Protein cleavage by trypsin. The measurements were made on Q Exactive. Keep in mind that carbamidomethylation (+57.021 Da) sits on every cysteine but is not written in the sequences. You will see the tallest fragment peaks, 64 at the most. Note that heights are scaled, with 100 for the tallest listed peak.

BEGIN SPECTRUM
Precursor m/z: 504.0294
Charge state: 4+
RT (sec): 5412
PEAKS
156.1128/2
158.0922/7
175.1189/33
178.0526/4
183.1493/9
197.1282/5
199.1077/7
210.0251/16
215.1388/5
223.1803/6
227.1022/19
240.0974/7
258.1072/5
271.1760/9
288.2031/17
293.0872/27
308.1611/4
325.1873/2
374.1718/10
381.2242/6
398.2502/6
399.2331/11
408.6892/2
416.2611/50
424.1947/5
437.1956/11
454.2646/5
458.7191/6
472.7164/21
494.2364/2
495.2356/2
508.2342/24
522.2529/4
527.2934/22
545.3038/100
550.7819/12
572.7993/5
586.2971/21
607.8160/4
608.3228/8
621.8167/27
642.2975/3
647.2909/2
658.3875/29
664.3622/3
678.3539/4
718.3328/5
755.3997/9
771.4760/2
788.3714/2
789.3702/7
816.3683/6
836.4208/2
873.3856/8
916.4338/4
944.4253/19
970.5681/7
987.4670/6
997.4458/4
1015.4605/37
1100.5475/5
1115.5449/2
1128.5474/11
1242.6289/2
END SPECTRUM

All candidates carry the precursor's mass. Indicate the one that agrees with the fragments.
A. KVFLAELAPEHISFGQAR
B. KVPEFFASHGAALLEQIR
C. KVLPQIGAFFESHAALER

Best fit: B
In terms of matched b and y ions, the counts are 1 for A, 14 for B and 1 for C.

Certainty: 99%
Annotated peaks: y1 +R (175.1189), y2 +I (288.2031), y3 +Q (416.2611), y4 +E (545.3038), y5 +L (658.3875), y6 +L (771.4760), y9 +GAA (970.5681), b4 (454.2646), b10 (1100.5475), b10(2+) (550.7819), b11(2+) +A (586.2971), b12 +A (1242.6289), b12(2+) (621.8167), b13(2+) +L (678.3539), y1-NH3 (158.0922), y2-NH3 (271.1760), y3-H2O (398.2502), y3-NH3 (399.2331), y4-H2O (527.2934), y15-NH3(2+) (836.4208), int(VP) (197.1282), int(PE-CO) (199.1077), int(PE) (227.1022), int(EQ-H2O) (240.0974), int(EQ) (258.1072), int(PEF) (374.1718)